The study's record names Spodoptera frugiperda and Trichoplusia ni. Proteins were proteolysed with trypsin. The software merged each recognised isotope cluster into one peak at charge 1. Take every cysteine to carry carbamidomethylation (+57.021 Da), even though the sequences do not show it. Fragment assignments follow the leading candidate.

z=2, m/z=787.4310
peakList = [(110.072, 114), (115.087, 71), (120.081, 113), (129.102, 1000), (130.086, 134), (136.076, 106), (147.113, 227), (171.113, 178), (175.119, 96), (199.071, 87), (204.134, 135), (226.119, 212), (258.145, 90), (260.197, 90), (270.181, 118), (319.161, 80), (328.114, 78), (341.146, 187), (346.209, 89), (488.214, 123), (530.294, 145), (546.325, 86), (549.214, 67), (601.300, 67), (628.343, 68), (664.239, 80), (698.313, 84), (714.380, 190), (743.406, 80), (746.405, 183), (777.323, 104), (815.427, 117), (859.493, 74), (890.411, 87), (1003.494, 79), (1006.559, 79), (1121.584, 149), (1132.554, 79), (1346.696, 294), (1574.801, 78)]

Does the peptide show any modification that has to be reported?
None.

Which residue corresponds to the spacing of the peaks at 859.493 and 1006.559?
Gap: 147.066 | Match: phenylalanine (F) | Residue mass: 147.068

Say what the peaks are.
147.113 -> y1 +K, 346.209 -> y3 +AQ, 546.325 -> y5 +SL, 746.405 -> y7 +AE, 859.493 -> y8 +I, 1006.559 -> y9 +F, 1121.584 -> y10 +D, 1346.696 -> y12 +PQ, 714.380 -> b13++, 129.102 -> y1-H2O, 130.086 -> y1-NH3, 258.145 -> y2-NH3, 341.146 -> internal PQD, 488.214 -> internal PQDF, 601.300 -> internal PQDFI, 120.081 -> imm(F)

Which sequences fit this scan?
VKPQDFIAESLAQK
Probability correct: 99%

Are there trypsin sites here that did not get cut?
There are none.